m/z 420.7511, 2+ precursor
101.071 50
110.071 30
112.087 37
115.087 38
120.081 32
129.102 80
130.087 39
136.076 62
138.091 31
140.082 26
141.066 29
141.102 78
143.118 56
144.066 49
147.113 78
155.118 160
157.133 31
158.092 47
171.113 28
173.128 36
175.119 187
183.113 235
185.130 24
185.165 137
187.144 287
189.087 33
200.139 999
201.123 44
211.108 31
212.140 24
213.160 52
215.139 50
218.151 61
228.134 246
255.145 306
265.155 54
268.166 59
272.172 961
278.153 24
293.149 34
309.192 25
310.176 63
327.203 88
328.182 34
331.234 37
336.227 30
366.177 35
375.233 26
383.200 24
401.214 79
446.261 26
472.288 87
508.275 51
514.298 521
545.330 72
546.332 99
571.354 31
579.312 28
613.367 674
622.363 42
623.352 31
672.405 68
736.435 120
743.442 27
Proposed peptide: NLVLEPR
How sure: very strong, 99%
Close rivals: none found
Theoretical neutral mass: 839.4865 Da
Error: +1.4 ppm
Bond coverage: 5 of 6
Protein: T-complex protein 1 subunit gamma (CCT3, P48605)
Residues: 402-408
Protein's organism: Drosophila melanogaster
Stretches of unproven order: N1-L2
Fragment annotation: 200.139 is a2, 272.172 is y2, 613.367 is y5, 514.298 is y4, 255.145 is y2-NH3, 228.134 is b2, 175.119 is y1, 185.165 is internal-LV-CO, 327.203 is b3, 401.214 is y3, 310.176 is b3-NH3, 213.160 is internal-LV, 158.092 is y1-NH3, 112.087 is R-NH3 immonium, 211.108 is b2-NH3, 309.192 is b3-H2O, 383.200 is y3-H2O

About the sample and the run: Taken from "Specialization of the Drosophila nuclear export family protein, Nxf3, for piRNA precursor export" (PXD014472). Species: Drosophila melanogaster. The study asks how piRNA precursors from dual-strand clusters in Drosophila ovaries are exported from the nucleus, and identifies Bootlegger and Nxf3 as required factors. Nxf3 was immunoprecipitated from wild-type ovaries and its co-purifying proteins were identified by mass spectrometry. Recorded for this sample: strain: w1118; material: ovary; genotype: wild type (control); time: 3-5 days old; treatment: Nxf3 immunoprecipitation; extract: anti-Nxf3 immunoprecipitate, on-bead trypsin digest. Proteolysis: trypsin. Acquired on Q Exactive HF with HCD.